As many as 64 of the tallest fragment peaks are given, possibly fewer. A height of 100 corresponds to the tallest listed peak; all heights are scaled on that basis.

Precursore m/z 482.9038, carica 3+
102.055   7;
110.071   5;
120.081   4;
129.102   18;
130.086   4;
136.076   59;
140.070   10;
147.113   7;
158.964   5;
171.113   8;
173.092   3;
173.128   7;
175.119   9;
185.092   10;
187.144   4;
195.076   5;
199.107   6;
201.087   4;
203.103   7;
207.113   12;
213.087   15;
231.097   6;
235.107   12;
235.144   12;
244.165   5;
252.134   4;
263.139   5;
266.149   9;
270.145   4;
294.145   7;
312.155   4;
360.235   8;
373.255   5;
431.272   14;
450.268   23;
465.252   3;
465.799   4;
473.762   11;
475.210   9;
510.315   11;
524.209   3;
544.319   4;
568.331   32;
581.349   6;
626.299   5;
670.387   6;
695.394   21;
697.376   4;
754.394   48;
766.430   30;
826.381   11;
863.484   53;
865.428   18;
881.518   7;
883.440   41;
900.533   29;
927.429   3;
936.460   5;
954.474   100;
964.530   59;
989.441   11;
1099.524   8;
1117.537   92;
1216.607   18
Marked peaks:
ion	m/z
y1 +K	147.113
y3 +GR	360.235
y4 +A	431.272
y5 +H	568.331
y6 +E	697.376
y7 +G	754.394
y8 +E	883.440
y9 +A	954.474
y10 +Y	1117.537
y11 +V	1216.607
b2 +ET	231.097
y1-H2O	129.102
y1-NH3	130.086
y8-H2O	865.428
y9-H2O	936.460
y10-H2O	1099.524
b2-H2O	213.087
b3-H2O	312.155
a1	102.055
a2	203.103
internal AE-CO	173.092
internal AE	201.087
internal YA-CO	207.113
internal YA	235.107
internal VY-CO	235.144
internal VY	263.139
imm H	110.071
imm Y	136.076
Possible identities:
1. ETVYAEGEHAGRK: 99%
Molecular formula: C61H95N19O22
Bond coverage: 10 of 12
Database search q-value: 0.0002
Protein's organism: Nitrososphaera viennensis
Neutral mass: 1445.690 Da
Stretches of unproven order: E1-T2, G11-R12

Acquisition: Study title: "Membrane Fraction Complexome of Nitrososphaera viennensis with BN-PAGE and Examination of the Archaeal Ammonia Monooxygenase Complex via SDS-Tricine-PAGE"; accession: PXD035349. The analysed material came from Nitrososphaera viennensis EN76. The sample: strain: EN76; material: membrane fraction; medium: freshwater medium with ammonium chloride and pyruvate; setting: continuous bioreactor culture; extract: n-dodecyl-beta-D-maltoside solubilised membrane proteins, gel bands. enzyme=trypsin. Acquisition instrument: Q Exactive HF. Charge deconvolution was applied to those fragments whose charge was readable.